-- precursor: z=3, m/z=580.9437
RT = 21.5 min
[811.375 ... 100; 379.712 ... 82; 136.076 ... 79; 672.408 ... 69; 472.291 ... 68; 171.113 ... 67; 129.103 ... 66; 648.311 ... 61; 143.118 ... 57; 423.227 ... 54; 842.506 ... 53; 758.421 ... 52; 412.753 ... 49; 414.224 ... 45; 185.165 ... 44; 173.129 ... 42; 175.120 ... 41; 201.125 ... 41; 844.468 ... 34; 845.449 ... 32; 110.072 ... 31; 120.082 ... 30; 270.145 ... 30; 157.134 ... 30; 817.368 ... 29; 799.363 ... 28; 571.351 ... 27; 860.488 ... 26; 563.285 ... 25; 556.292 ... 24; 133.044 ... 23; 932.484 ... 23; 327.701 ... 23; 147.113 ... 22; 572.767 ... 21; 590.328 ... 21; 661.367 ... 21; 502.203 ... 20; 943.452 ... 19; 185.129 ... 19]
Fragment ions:
m/z 147.113: y1
m/z 648.311: y6
m/z 811.375: y7
m/z 556.292: b5
m/z 817.368: b7
m/z 129.103: y1-H2O
m/z 799.363: b7-H2O
m/z 110.072: imm. H
m/z 133.044: imm. C(cam)
m/z 136.076: imm. Y
Sequence: KC[+57.0215]PGIC[+57.0215]TIYGSGHYK
P(correct): 0.90
Modified residues: carbamidomethylation on C2 and carbamidomethylation on C6; Molecular formula: C76H117N21O22S2; Calculated mass: 1739.8123 Da; Precursor mass error: -1.8 ppm; Bonds covered: 5 of 14; Organism: Danio rerio; Observed mass: 1739.809 Da; Order taken from the database: K1-I5, C6-T7, G10-Y14

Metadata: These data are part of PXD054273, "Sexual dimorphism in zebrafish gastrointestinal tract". Sample origin: Danio rerio. Conditions of this sample: material: gastrointestinal tract. Proteolysis: trypsin. Setup: Q Exactive HF, HCD.